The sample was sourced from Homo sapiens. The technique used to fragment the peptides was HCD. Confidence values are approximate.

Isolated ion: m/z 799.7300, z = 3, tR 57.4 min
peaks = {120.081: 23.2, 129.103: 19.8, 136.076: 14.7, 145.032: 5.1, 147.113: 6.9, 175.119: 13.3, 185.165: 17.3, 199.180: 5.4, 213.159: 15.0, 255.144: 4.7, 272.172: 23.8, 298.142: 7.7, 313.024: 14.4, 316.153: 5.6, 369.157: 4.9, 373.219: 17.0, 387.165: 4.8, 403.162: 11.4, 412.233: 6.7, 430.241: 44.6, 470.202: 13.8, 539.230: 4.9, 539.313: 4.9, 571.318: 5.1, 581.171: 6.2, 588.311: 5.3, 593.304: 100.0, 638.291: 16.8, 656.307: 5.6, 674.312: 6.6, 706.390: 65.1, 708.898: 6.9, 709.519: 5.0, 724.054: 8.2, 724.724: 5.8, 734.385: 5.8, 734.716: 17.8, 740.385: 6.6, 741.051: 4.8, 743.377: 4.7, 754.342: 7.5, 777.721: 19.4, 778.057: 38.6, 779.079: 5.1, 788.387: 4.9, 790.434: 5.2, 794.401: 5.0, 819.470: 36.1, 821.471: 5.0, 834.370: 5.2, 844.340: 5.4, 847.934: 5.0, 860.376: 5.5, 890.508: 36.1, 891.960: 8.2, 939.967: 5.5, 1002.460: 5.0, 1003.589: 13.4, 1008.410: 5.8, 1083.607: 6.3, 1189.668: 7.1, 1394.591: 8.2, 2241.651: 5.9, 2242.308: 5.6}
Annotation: 593.304 y5, 706.390 y6, 430.241 y4, 890.508 y8, 819.470 y7, 272.172 y2, 120.081 imm F, 373.219 y3, 136.076 imm Y, 470.202 b4-H2O, 1003.589 y9, 175.119 y1, 1394.591 b14, 1189.668 y11, 412.233 y4-H2O, 674.312 b6, 656.307 b6-H2O, 860.376 b8, 369.157 b3-H2O, 387.165 b3, 255.144 y2-NH3
Candidates:
1) EWATSVGEGGSFGELALIYGTPR (confidence 0.99)
Modified residues: none | Mass error: +1.4 ppm | Intensity explained: 55% | From protein: cAMP-dependent protein kinase type I-alpha regulatory subunit (PRKAR1A, P10644) | Location: 189-211 | Precursor neutral mass: 2396.168 Da | Order taken from the database: E1-A3, T4-V6, G7-E8, G9-F12, G13-E14